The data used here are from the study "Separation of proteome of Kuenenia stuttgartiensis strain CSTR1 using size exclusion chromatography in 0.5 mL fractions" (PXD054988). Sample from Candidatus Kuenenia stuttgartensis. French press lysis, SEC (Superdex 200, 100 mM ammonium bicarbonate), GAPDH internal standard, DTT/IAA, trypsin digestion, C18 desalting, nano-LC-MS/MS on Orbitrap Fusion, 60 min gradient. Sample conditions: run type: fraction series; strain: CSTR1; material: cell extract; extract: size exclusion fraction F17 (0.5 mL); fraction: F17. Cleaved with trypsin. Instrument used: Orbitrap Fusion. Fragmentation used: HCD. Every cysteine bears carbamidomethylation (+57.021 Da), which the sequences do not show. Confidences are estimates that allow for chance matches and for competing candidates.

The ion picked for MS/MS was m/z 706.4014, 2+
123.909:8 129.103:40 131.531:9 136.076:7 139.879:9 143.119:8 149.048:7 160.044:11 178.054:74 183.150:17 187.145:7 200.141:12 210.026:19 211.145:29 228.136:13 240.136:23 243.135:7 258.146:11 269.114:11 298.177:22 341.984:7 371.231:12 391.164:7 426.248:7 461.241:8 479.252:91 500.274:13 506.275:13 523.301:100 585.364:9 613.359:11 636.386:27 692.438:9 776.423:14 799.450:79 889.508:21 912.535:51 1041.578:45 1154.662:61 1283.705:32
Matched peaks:
* 426.25 = y4
* 523.30 = y5
* 636.39 = y6
* 799.45 = y7
* 912.54 = y8
* 1041.58 = y9
* 1154.66 = y10
* 1283.71 = y11
* 258.15 = b2
* 371.23 = b3
* 500.27 = b4
* 613.36 = b5
* 776.42 = b6
* 889.51 = b7
* 506.28 = y5-NH3
* 240.14 = b2-H2O
* 585.36 = a5
* 183.15 = internal IP-CO
* 211.15 = internal IP
* 243.14 = internal EL
* 136.08 = imm(Y)
Candidate: KELEIYIPPGPR - 0.99
Theoretical neutral mass: 1410.7871 Da
Error: +0.8 ppm
Matched intensity: 61%
Protein: Energy-dependent translational throttle protein EttA (oleB, Q1Q5R4)
Organism: Kuenenia stuttgartiensis
Precursor neutral mass: 1410.788 Da
Specificity: one end was not made by the enzyme
Order not shown by the fragments: P9-R12